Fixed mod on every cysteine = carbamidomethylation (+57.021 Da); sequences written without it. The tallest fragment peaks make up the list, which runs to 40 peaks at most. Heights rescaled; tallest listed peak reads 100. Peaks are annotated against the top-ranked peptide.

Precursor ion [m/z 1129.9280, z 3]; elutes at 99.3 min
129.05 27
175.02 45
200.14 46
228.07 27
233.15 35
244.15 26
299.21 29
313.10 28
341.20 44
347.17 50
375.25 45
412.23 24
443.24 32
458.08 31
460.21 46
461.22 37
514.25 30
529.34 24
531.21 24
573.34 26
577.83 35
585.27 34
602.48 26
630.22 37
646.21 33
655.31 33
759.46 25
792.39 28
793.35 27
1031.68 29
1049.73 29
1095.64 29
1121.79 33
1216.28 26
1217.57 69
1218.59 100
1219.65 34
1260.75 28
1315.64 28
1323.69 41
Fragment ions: y1 (175.02), y5 (655.31), y6 (792.39), y10 (1217.57), b4 (375.25), a2 (233.15), a6 (573.34)
Best match: LFGGLIAAQSLGAAGATVDDDKVPQSLHAYFVR
Est. probability: 0.60
Other possibilities: -
Observed mass: 3386.762 Da

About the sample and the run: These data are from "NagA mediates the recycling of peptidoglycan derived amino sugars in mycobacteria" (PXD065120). Species of origin: Mycolicibacterium smegmatis. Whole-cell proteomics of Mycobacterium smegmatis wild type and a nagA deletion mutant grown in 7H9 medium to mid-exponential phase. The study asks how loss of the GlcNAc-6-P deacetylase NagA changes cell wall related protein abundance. Sample details: material: whole cells; medium: Middlebrook 7H9; time: mid-exponential phase (OD600 0.8); genotype: nagA deletion mutant. Cleavage enzyme: trypsin. Measurements were performed with Orbitrap Fusion as the instrument. Fragments were measured at unit resolution, so match them within 0.5 m/z.